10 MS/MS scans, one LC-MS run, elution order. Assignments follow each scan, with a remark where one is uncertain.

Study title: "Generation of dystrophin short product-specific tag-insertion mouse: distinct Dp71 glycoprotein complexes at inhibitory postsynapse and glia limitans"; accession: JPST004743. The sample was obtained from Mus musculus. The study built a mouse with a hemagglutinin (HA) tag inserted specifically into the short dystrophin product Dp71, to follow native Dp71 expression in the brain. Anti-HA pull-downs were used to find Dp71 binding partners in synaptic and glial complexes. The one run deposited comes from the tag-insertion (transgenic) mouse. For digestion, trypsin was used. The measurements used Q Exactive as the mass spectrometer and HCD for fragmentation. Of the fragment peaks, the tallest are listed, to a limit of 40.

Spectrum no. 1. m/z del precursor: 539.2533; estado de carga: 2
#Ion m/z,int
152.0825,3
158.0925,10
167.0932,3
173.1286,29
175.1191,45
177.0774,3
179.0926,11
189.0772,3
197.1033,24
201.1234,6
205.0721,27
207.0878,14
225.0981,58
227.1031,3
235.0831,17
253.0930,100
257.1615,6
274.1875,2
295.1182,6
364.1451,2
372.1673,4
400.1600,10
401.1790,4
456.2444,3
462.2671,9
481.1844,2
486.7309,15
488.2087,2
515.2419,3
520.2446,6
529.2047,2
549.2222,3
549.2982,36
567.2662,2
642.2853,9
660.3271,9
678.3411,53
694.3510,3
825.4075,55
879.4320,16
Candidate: (+27.99)-SHFESSTVR
Est. probability: 0.80
Also possible: S(+27.99)HFESSTVR (0.05)
Localization is not certain.
Protein: Band 4.1-like protein 3 (Epb41l3, Q9WV92)
Position in protein: 786-794
Annotated peaks (top candidate): b2+ 253.0930 | a2+ 225.0981 | y7+ 825.4075 | y6+ 678.3411 | y1+ 175.1191 | y5+ 549.2982 | int. TV-CO 173.1286 | b2-H2O+ 235.0831 | b3+ 400.1600 | y1-NH3+ 158.0925 | y6-H2O+ 660.3271 | y4+ 462.2671 | int. TV 201.1234 | y2-NH3+ 257.1615 | a3+ 372.1673 | y2+ 274.1875 | b4+ 529.2047

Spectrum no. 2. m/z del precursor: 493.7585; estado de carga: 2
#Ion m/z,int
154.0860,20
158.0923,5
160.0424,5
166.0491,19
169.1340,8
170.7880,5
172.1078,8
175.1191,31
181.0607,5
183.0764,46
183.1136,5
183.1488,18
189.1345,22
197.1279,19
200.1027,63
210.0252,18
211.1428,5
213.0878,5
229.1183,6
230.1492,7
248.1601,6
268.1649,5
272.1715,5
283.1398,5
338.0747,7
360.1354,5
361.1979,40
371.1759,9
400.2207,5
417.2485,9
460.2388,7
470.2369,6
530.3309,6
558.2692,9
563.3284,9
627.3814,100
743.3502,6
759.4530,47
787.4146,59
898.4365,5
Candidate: AQC(+57.02)PIVE(+14.02)R
Est. probability: 0.60
Also possible: AQC(+57.02)PIVER(+14.02) (0.30)
Localization is not certain.
Protein: Small ribosomal subunit protein uS7 (Rps5, P97461)
Position in protein: 64-71
Annotated peaks (top candidate): y5+ 627.3814 | b2+ 200.1027 | y6+ 787.4146 | b2-NH3+ 183.0764 | y1+ 175.1191 | int. PI-CO 183.1488 | int. C(+57.02)PI 371.1759 | y3+ 417.2485 | a2+ 172.1078 | y4+ 530.3309 | y3-NH3+ 400.2207 | y1-NH3+ 158.0923 | b3+ 360.1354 | y7-NH3+ 898.4365 | int. PI 211.1428

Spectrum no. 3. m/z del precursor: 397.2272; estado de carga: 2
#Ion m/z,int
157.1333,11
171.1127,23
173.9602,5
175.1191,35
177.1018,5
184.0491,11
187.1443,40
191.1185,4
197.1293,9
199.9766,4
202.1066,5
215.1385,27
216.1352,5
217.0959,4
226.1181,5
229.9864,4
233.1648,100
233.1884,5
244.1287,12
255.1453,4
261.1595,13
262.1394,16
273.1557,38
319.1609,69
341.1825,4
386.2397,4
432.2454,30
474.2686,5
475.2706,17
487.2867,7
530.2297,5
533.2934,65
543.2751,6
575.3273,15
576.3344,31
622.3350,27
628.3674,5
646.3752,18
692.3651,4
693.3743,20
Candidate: FLTLGS(+27.99)K
Est. probability: 0.90
Error: +2.1 ppm
Matched intensity: 60%
Cleavages seen: 5 of 6
Annotated peaks: a2+ 233.1648 | y3+ 319.1609 | y5+ 533.2934 | int. LT-CO 187.1443 | y4+ 432.2454 | int. LT 215.1385 | int. LG 171.1127 | y6+ 646.3752 | y2+ 262.1394 | b2+ 261.1595 | y2-H2O+ 244.1287 | int. LT-H2O 197.1293 | y6-H2O+ 628.3674

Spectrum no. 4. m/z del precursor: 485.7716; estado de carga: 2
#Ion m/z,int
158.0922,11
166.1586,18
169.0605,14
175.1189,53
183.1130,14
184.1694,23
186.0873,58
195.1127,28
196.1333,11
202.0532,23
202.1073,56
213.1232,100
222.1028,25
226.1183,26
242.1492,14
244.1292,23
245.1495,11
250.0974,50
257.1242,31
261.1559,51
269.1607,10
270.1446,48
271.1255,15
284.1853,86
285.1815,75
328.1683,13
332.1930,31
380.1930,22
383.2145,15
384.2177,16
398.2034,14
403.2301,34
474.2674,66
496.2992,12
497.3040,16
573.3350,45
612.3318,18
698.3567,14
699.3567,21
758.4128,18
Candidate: (+27.99)-IAGQVAAANK
Est. probability: 0.90
Error: +4.4 ppm
Matched intensity: 48%
Cleavages seen: 7 of 9
Protein: Small ribosomal subunit protein eS19 (Rps19, Q9CZX8)
Position in protein: 134-143
Annotated peaks: b2+ 213.1232 | y5+ 474.2674 | int. GQ 186.0873 | y2+ 261.1559 | b3+ 270.1446 | y6+ 573.3350 | y4+ 403.2301 | y3+ 332.1930 | int. AGQ 257.1242 | b2-H2O+ 195.1127 | y2-NH3+ 244.1292 | b4-H2O+ 380.1930 | y8+ 758.4128 | a3+ 242.1492 | b4+ 398.2034 | int. GQ-CO 158.0922

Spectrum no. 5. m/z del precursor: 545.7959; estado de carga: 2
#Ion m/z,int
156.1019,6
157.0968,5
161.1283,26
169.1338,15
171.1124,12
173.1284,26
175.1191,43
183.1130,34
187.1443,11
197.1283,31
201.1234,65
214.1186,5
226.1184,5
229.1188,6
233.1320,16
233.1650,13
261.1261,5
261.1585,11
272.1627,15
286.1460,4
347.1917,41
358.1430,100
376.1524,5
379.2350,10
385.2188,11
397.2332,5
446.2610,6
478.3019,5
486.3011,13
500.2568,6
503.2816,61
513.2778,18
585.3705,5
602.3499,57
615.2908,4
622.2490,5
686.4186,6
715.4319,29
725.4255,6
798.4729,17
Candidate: EVM(+15.99)IVGVGE(+14.02)K
Est. probability: 0.65
Also possible: EVM(+15.99)IVGVGEK(+14.02) (0.20)
Localization is not certain.
Protein: ATP synthase F(1) complex subunit gamma, mitochondrial (Atp5f1c, Q91VR2)
Position in protein: 127-136
Annotated peaks (top candidate): b3-H2O+ 358.1430 | a2+ 201.1234 | y5+ 503.2816 | y6+ 602.3499 | y3+ 347.1917 | y7+ 715.4319 | y8-CH4SO+ 798.4729 | int. M(+15.99)I-CO 233.1320 | y2-H2O+ 272.1627 | b2+ 229.1188 | y4+ 446.2610 | int. M(+15.99)I 261.1261 | int. VG 157.0968 | b3+ 376.1524 | int. GVG 214.1186

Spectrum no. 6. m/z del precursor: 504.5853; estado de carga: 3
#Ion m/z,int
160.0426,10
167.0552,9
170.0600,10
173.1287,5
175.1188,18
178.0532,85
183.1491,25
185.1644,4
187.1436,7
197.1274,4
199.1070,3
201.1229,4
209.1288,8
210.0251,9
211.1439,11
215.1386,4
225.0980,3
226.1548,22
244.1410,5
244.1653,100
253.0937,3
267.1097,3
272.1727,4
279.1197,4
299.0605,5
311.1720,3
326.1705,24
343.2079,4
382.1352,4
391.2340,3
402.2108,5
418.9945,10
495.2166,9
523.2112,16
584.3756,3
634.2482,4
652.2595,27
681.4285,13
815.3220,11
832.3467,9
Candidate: (+27.99)-LEDHEYKPLDPK
Est. probability: 0.40
Annotated peaks: y2+ 244.1653 | b5+ 652.2595 | int. PLD 326.1705 | y2-H2O+ 226.1548 | b4+ 523.2112 | b6+ 815.3220 | a4+ 495.2166 | int. EDH 382.1352 | b5-H2O+ 634.2482

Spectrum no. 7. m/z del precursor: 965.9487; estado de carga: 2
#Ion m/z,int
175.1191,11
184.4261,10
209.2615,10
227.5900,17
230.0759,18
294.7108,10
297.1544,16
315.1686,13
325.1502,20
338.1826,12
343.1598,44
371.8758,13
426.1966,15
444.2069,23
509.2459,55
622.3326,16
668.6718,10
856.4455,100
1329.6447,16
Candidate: (+27.99)-NSITSATDEQPHIGNYR
Est. probability: 0.85
Error: +0.6 ppm
Matched intensity: 76%
Cleavages seen: 8 of 16
Protein: Serine/threonine-protein kinase MARK1 (Mark1, Q8VHJ5)
Position in protein: 45-61
Annotated peaks: y7+ 856.4455 | y4+ 509.2459 | b3+ 343.1598 | b4+ 444.2069 | b3-H2O+ 325.1502 | b2+ 230.0759 | y5+ 622.3326 | b4-H2O+ 426.1966 | a3+ 315.1686 | y2+ 338.1826 | y1+ 175.1191

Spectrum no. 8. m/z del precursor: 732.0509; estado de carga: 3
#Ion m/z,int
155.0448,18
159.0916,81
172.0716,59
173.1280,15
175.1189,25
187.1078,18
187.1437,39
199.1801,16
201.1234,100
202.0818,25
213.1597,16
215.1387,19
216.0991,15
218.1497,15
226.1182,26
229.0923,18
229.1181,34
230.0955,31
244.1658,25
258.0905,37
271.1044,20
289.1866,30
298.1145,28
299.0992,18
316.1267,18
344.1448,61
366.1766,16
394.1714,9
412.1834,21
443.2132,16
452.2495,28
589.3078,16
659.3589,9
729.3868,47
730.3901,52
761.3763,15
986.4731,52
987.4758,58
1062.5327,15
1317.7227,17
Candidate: NGGSLLIQGPGHC(+57.02)SLLHYAAK at M+1
Est. probability: 0.90
Matched intensity: 35%
Cleavages seen: 8 of 20
Protein: Diacylglycerol kinase iota (Dgki, D3YWQ0)
Position in protein: 933-953
Annotated peaks: y2-NH3+ 201.1234 | b2+ 172.0716 | y3+ 289.1866 | y4+ 452.2495 | b4-H2O+ 298.1145 | int. GGS 202.0818 | b5-NH3+ 412.1834 | b2-NH3+ 155.0448 | b4+ 316.1267 | b4-NH3+ 299.0992 | b3+ 229.0923 | y5+ 589.3078 | y9+ 1062.5327 | y2+ 218.1497

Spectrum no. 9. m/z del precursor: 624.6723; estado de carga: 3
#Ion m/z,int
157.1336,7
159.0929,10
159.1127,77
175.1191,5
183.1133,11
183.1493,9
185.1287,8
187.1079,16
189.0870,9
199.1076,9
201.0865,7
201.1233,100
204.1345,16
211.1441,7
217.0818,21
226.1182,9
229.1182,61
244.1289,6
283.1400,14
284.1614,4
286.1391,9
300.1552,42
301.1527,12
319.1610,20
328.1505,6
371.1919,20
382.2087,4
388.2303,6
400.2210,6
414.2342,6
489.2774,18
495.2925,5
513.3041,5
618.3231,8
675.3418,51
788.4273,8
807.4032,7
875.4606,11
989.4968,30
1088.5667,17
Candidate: DLAALGDKVNSLGETAQR(+14.02)
Est. probability: 0.55
Annotated peaks: a2+ 201.1233 | b2+ 229.1182 | y6+ 675.3418 | b3+ 300.1552 | y9+ 989.4968 | b4+ 371.1919 | y4+ 489.2774 | y10+ 1088.5667 | y5-NH3++ 301.1527 | y8+ 875.4606 | int. LGD 286.1391 | y5+ 618.3231 | y7+ 788.4273 | int. LA 185.1287 | int. LA-CO 157.1336 | y3+ 388.2303 | int. LGDK 414.2342 | int. DK 244.1289 | int. GDKV 400.2210

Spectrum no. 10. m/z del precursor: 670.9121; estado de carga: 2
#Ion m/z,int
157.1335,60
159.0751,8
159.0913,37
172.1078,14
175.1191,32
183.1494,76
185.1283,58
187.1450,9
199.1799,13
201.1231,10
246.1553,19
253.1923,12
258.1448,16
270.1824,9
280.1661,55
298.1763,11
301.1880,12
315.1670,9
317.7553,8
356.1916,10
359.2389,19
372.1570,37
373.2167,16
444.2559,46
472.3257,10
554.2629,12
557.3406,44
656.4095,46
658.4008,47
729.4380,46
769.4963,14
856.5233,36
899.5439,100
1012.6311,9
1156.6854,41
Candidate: IASGLGLAWIIGR(+14.02)
Est. probability: 0.75
Annotated peaks: y8+ 899.5439 | a2+ 157.1335 | b2+ 185.1283 | y5+ 658.4008 | y6+ 729.4380 | y11+ 1156.6854 | imm(W) 159.0913 | y2+ 246.1553 | y3+ 359.2389 | int. SGL 258.1448 | y1-NH3+ 172.1078 | y4+ 472.3257 | int. SGLG 315.1670 | y9+ 1012.6311 | int. AS 159.0751